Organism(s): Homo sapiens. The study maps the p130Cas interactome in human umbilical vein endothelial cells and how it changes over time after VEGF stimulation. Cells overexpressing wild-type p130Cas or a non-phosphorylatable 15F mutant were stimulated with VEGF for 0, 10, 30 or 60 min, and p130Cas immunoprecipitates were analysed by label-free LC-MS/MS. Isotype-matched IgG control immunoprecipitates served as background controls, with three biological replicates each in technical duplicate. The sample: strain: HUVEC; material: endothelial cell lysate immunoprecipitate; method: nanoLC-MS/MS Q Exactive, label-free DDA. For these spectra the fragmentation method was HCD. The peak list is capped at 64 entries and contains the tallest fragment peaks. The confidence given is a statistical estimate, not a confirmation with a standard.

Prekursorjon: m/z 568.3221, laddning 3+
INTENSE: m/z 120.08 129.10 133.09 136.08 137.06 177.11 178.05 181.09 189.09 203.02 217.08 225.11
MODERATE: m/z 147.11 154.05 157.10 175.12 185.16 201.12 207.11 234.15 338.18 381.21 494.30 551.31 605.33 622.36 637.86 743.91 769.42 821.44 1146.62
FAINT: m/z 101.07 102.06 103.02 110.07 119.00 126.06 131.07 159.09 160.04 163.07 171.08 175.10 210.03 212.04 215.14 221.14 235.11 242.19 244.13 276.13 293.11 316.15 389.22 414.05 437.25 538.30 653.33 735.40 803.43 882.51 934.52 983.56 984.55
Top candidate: SEVLKYTLFQIFSK
Probability: 99%
Molecular formula: C82H127N17O22; Monoisotopic mass: 1701.9342 Da; Protein: von Willebrand factor (VWF, P04275); Location: 1358-1371; Measured neutral mass: 1701.944 Da; Order taken from the database: S1-E2
Interpreted peaks: 101.07 [imm Q], 102.06 [imm E], 120.08 [imm F], 129.10 [y1-H2O], 136.08 [imm Y], 147.11 [y1], 189.09 [a2], 217.08 [b2], 234.15 [y2], 316.15 [b3], 381.21 [y3], 389.22 [LFQ internal], 494.30 [y4], 605.33 [b10 2+], 622.36 [y5], 637.86 [y10 2+], 735.40 [b12 2+], 769.42 [y6], 803.43 [b7-H2O], 821.44 [b7], 882.51 [y7], 934.52 [b8], 983.56 [y8], 1146.62 [y9]